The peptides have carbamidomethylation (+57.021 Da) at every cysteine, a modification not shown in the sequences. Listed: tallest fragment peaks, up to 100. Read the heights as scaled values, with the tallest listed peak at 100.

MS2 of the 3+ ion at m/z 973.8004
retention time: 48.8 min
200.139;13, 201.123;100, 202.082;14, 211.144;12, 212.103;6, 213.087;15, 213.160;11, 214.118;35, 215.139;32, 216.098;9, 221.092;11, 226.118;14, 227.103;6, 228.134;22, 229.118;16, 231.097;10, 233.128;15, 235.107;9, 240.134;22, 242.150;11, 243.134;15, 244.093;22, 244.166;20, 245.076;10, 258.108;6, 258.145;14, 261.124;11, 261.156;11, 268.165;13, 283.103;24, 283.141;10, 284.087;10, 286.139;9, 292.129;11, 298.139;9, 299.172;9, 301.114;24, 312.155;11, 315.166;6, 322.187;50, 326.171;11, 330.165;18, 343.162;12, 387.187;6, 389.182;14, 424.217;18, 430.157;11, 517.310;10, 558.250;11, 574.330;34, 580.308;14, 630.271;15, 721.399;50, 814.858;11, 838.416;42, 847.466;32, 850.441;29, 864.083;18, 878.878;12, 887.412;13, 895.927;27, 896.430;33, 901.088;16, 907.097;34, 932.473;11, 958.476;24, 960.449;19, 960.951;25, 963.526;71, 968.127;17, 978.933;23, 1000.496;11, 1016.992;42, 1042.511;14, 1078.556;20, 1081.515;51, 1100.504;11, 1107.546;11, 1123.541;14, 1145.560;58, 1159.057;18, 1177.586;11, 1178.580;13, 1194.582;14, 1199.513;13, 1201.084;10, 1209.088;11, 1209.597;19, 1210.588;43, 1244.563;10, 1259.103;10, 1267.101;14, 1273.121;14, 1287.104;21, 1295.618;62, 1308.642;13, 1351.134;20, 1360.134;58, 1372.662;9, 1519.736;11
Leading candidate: SIEGNEKEIEDRFYMDLEFGTAGLR, probability 99%
Modified residues: none
Molecular formula: C127H195N33O44S
Error: +1.3 ppm
Share of listed intensity explained: 61%
Bonds covered: 18 of 24
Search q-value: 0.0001
From protein: Phosphoglucomutase (pgcA_2, C7G8F2)
Species: Roseburia intestinalis
Observed mass: 2918.379 Da
Residues whose order the peaks leave open: S1-I2, N5-E6, T21-R25
Explained peaks: b2 = 201.123, y9 = 963.526, y22²⁺ = 1295.618, y19²⁺ = 1145.560, y23²⁺ = 1360.134, y18²⁺ = 1081.515, y7 = 721.399, y14²⁺ = 838.416, y17²⁺ = 1016.992, y23³⁺ = 907.097, y6 = 574.330, y15²⁺ iso1 = 896.430, int. IE-CO = 215.139, y8 = 850.441, y15²⁺ = 895.927, y16²⁺ iso1 = 960.951, int. EGN-H2O = 283.103, int. EGN = 301.114, b16²⁺ = 978.933, int. NE = 244.093, int. EK-H2O = 240.134, y22-NH3²⁺ = 1287.104, y10 = 1078.556, y23-H2O²⁺ = 1351.134, y11 = 1209.597, y16²⁺ = 960.449, y22³⁺ = 864.083, b3 = 330.165, p-NH3³⁺ = 968.127, int. DL = 229.118, int. IE = 243.134, b6 = 630.271, int. EK = 258.145, y21²⁺ = 1267.101, b8 = 887.412, b9 = 1000.496, y13 = 1519.736, int. EGNE = 430.157, b3-H2O = 312.155, int. AGL = 242.150, b11 = 1244.563, y20-H2O²⁺ = 1201.084, y5 = 517.310, int. ED = 245.076, int. NE-CO = 216.098, y12 = 1372.662, b4 = 387.187

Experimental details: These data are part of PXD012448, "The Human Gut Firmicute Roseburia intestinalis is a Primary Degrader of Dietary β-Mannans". Source organism: Roseburia intestinalis L1-82. Recorded for this sample: strain: L1-82; genome: PRJNA30005; medium: YCFA with 0.5% glucose; time: mid-exponential phase. Protein cleavage by trypsin. MS/MS on Q Exactive, fragmentation by HCD.